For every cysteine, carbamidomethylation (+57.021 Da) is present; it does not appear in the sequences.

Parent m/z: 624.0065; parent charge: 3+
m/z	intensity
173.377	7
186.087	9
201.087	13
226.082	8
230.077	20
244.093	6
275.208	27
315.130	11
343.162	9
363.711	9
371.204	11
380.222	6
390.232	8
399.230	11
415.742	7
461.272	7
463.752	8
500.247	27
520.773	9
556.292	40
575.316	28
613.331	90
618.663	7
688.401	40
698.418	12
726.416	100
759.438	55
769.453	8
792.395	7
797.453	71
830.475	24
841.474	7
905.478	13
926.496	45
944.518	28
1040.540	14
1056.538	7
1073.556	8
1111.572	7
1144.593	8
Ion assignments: nothing assigned
Likeliest peptide: not identified
Neutral mass: 1868.998 Da

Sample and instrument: Digestion enzyme: trypsin. The instrument in this experiment was LTQ Orbitrap Velos; ions were fragmented by HCD.